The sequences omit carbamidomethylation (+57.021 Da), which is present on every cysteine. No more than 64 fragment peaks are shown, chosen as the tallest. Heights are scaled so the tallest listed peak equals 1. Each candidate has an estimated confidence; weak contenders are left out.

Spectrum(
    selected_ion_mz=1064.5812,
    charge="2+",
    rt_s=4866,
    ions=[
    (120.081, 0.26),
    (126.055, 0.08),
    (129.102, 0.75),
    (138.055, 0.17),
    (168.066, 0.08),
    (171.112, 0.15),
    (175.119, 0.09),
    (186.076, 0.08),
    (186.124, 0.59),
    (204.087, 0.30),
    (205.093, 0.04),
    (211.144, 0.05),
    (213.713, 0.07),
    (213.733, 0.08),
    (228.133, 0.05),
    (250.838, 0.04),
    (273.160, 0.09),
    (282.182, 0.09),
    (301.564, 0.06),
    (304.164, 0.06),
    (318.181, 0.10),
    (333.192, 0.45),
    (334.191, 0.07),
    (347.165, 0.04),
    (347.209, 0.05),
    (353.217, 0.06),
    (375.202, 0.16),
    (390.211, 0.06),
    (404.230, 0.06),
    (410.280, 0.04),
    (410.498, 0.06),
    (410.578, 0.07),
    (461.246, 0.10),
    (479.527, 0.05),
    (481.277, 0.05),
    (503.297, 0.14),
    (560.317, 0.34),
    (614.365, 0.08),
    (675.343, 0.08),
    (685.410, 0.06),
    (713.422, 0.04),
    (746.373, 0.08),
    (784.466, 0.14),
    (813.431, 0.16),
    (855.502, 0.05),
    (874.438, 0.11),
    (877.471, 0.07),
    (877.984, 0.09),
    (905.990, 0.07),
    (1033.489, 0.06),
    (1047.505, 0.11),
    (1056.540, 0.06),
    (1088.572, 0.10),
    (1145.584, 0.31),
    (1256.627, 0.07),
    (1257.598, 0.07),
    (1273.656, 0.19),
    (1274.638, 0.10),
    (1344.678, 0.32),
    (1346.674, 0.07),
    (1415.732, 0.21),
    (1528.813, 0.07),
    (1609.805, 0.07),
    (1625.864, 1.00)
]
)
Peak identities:
y1 +R: 175.119
y3 +QS: 390.211
y4 +A: 461.246
y5 +V: 560.317
y6 +D: 675.343
y7 +A: 746.373
y8 +Q: 874.438
y10 +TI: 1088.572
y11 +G: 1145.584
y12 +Q: 1273.656
y13 +A: 1344.678
y14 +A: 1415.732
y15 +L: 1528.813
y16 +P: 1625.864
y16++: 813.431
y17++ +K: 877.471
y18++ +G: 905.990
b2 +VA: 171.112
b3 +F: 318.181
b4 +G: 375.202
b5 +K: 503.297
b7 +PL: 713.422
b8 +A: 784.466
b9 +A: 855.502
y12-NH3: 1256.627
a4: 347.209
internal GK: 186.124
internal PL: 211.144
internal PLA: 282.182
internal FGK: 333.192
internal PLAA: 353.217
internal AFGK: 404.230
internal PLAAQ: 481.277
imm. F: 120.081
Possible peptides:
  VAFGKPLAAQGTIQADVAQSR	99%
Modifications: none | Calculated mass: 2127.1437 Da | Precursor mass error: +2.0 ppm | Matched intensity: 66% | Bonds covered: 17 of 20 | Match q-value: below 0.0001 | Source protein: Acyl-CoA dehydrogenase (DPMN_187919, A0A9D4DPW6) | Position in protein: 299-319 | Neutral mass: 2127.148 Da | Order not fixed by the main ion series: V1-A2, T12-I13, Q19-S20

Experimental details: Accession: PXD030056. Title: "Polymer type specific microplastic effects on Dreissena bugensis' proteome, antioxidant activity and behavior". The analysed material came from Dreissena rostriformis bugensis. Conditions of this sample: material: digestive gland. The proteins had been digested by trypsin. The experiment used Q Exactive HF-X as its mass spectrometer.